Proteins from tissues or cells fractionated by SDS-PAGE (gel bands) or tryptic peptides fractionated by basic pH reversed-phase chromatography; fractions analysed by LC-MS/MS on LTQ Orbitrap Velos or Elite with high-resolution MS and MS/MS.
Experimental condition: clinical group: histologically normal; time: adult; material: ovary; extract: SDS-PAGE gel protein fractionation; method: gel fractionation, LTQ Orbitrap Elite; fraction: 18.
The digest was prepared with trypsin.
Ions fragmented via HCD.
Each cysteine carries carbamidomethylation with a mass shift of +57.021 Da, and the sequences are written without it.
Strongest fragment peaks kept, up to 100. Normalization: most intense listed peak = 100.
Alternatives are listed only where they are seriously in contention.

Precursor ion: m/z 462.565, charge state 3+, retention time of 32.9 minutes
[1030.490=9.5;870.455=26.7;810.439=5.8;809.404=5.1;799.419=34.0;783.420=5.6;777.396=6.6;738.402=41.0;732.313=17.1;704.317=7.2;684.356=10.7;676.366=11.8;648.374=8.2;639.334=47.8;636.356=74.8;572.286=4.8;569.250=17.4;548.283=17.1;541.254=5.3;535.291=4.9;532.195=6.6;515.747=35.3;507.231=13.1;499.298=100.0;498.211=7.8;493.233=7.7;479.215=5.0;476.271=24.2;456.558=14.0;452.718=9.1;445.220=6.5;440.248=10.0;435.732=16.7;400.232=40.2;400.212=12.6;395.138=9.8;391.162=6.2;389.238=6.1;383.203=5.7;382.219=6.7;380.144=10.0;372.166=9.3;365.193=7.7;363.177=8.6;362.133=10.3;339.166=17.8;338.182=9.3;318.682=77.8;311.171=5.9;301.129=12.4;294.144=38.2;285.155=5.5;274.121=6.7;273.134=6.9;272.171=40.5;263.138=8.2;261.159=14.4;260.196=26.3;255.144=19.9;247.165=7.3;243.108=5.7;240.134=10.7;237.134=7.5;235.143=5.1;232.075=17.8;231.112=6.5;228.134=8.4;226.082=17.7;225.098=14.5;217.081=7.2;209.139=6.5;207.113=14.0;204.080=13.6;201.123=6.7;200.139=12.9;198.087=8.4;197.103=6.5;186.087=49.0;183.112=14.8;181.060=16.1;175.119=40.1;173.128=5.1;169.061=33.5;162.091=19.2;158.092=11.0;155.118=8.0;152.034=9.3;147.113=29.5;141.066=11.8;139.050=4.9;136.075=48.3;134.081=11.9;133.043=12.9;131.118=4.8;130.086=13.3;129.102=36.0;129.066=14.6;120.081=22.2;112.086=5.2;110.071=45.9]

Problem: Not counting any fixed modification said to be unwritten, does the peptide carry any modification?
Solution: Modifications to report: none.

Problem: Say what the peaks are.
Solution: 175.119: y1 | 272.171: y2 | 400.232: y3 | 499.298: y4 | 636.356: y5 | 318.682: y5^2+ | 799.419: y6 | 400.212: y6^2+ | 870.455: y7 | 435.732: y7^2+ | 1030.490: y8 | 515.747: y8^2+ | 572.286: y9^2+ | 243.108: b2 | 158.092: y1-17 | 255.144: y2-17 | 382.219: y3-18 | 383.203: y3-17 | 507.231: y8-17^2+ | 225.098: b2-18 | 226.082: b2-17 | 338.182: b3-18 | 339.166: b3-17 | 498.211: b4-18 | 569.250: b5-18 | 732.313: b6-18 | 456.558: precursor-18^3+ | 200.139: int(NL-28) | 204.080: int(CA-28) | 209.139: int(HV-28) | 228.134: int(NL) | 232.075: int(CA) | 237.134: int(HV) | 273.134: int(YH-28) | 274.121: int(LC) | 301.129: int(YH) | 365.193: int(HVQ) | 372.166: int(AYH) | 395.138: int(CAY) | 532.195: int(CAYH) | 110.071: immonium H | 112.086: immonium R-17 | 133.043: immonium C(cam) | 136.075: immonium Y

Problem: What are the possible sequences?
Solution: QNLCAYHVQPR [near certain, 99%]

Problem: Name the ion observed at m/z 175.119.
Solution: Peak m/z 175.119 -> y1: the last residue (R), charge 1+.

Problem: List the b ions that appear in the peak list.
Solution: b2.

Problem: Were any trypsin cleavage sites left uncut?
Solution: Missed sites: 0.